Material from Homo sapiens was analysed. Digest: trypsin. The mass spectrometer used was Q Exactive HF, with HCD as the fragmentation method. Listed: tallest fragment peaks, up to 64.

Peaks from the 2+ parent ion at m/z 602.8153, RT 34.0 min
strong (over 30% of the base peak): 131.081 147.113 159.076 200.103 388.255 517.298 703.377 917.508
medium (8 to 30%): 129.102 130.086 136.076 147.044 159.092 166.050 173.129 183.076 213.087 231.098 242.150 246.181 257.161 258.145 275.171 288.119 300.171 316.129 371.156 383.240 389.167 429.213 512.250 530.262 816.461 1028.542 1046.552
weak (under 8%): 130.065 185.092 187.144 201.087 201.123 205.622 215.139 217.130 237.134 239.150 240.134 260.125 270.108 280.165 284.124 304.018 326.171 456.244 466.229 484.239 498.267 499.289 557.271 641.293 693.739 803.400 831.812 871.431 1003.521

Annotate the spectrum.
{"y(1) +K": 147.113, "y(2) +Q": 275.171, "y(3) +I": 388.255, "y(4) +E": 517.298, "y(5) +W": 703.377, "y(6) +L": 816.461, "y(7) +T": 917.508, "y(8) +E": 1046.552, "b(2) +SA": 159.076, "b(3) +E": 288.119, "b(4) +T": 389.167, "y(1)-H2O": 129.102, "y(1)-NH3": 130.086, "y(2)-H2O": 257.161, "y(2)-NH3": 258.145, "y(4)-H2O": 499.289, "y(8)-H2O": 1028.542, "b(3)-H2O": 270.108, "b(4)-H2O": 371.156, "b(5)-H2O": 484.239, "a(2)": 131.081, "a(3)": 260.125, "int(AE-H2O)": 183.076, "int(TL-CO)": 187.144, "int(AE)": 201.087, "int(ET-H2O)": 213.087, "int(TL)": 215.139, "int(ET)": 231.098, "int(IQ)": 242.150, "int(LW)": 300.171, "int(WE)": 316.129, "int(LWE)": 429.213, "int(ETLW)": 530.262, "int(WEIQ)": 557.271, "Imm-W": 159.092}

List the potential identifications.
SAETLWEIQK, very strong, 99%

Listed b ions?
b2, b3 and b4.

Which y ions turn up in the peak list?
y1, y2, y3, y4, y5, y6, y7 and y8.

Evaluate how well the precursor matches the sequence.
Using the theoretical m/z of 602.8141, one obtains an error of +2.1 ppm.

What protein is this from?
L-lactate dehydrogenase A-like 6A (LDHAL6A, Q6ZMR3), residues 319 to 328.